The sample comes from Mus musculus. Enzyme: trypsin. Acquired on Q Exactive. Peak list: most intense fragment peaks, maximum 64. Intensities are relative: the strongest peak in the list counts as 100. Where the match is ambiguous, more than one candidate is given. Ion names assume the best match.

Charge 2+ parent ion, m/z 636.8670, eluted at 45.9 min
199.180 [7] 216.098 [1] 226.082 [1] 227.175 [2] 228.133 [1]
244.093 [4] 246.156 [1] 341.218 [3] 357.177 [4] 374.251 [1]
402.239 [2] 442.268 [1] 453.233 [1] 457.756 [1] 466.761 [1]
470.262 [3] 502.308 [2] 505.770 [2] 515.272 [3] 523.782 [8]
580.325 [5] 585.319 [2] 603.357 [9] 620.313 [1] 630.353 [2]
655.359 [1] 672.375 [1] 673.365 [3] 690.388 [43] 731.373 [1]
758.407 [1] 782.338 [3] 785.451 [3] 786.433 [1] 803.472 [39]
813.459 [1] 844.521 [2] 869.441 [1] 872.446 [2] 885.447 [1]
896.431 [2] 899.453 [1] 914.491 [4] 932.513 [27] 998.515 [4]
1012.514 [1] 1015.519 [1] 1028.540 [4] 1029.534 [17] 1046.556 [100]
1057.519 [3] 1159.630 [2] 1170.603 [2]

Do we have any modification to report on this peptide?
Nope.

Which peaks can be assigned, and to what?
* 246.16 = y2 +AR
* 374.25 = y3 +K
* 502.31 = y4 +Q
* 603.36 = y5 +T
* 690.39 = y6 +S
* 803.47 = y7 +L
* 402.24 = y7++
* 932.51 = y8 +E
* 466.76 = y8++
* 1046.56 = y9 +N
* 523.78 = y9++
* 1159.63 = y10 +I
* 580.33 = y10++
* 227.18 = b2 +LI
* 341.22 = b3 +N
* 470.26 = b4 +E
* 672.38 = y6-H2O
* 673.37 = y6-NH3
* 457.76 = y8-H2O++
* 1028.54 = y9-H2O
* 1029.53 = y9-NH3
* 515.27 = y9-NH3++
* 453.23 = b4-NH3
* 199.18 = a2
* 442.27 = a4
* 216.10 = int. NE-CO
* 226.08 = int. NE-H2O
* 228.13 = int. IN
* 244.09 = int. NE
* 357.18 = int. INE

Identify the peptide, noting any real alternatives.
LINELSTQKAR (secure)